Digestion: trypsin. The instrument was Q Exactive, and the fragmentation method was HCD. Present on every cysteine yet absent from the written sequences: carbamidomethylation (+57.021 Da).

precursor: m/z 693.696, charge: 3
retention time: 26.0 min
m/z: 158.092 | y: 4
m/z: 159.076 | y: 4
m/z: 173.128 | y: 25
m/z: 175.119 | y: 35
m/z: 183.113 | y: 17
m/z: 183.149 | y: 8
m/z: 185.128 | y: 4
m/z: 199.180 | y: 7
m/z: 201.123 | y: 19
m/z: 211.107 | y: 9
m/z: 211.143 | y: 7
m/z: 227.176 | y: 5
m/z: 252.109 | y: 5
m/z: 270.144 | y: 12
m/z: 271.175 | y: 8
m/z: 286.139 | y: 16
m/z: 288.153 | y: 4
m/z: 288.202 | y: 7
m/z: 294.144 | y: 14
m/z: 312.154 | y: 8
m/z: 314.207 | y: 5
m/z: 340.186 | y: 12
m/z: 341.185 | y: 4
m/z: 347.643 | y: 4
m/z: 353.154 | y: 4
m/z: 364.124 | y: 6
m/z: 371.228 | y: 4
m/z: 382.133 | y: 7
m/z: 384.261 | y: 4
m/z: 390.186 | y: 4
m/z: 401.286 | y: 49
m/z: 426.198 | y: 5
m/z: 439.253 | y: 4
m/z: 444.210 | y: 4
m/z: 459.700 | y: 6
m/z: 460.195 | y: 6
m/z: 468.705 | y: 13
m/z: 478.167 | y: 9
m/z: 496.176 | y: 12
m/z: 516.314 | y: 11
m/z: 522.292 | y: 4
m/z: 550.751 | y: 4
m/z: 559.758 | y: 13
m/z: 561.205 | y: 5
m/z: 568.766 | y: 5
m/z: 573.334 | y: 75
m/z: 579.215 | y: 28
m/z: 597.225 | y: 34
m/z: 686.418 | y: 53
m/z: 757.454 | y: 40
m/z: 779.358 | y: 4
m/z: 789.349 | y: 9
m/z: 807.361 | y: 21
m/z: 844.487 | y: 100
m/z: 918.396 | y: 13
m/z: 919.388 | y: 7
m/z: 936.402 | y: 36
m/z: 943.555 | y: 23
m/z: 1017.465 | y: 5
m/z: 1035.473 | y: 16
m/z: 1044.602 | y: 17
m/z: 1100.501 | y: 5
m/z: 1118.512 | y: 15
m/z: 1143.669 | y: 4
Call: EDHNTPLEVSISAIGDLLR (99%)
Modified residues: none | Intensity explained: 85% | Observed mass: 2078.066 Da | Residues whose order the peaks leave open: E1-H3, S10-I11
Matched peaks: y1-NH3+ 158.092 | internal-SA 159.076 | internal-SI-CO 173.128 | y1+ 175.119 | internal-SI-H2O 183.113 | internal-PL-CO 183.149 | internal-AI 185.128 | internal-LL-CO 199.180 | internal-SI 201.123 | internal-PL 211.143 | internal-LL 227.176 | internal-HN 252.109 | internal-SIS-H2O 270.144 | y2-NH3+ 271.175 | internal-IGD 286.139 | internal-SIS 288.153 | y2+ 288.202 | internal-PLE 340.186 | b6++ 347.643 | internal-HNT 353.154 | b3-H2O+ 364.124 | b3+ 382.133 | y3-NH3+ 384.261 | y3+ 401.286 | internal-PLEV 439.253 | b8-H2O++ 459.700 | b8-NH3++ 460.195 | b8++ 468.705 | b4-H2O+ 478.167 | b4+ 496.176 | y4+ 516.314 | y5+ 573.334 | b5-H2O+ 579.215 | b5+ 597.225 | y6+ 686.418 | y7+ 757.454 | b7-H2O+ 789.349 | b7+ 807.361 | y8+ 844.487 | b8-H2O+ 918.396 | b8+ 936.402 | b9-H2O+ 1017.465 | b9+ 1035.473 | y10+ 1044.602 | y11+ 1143.669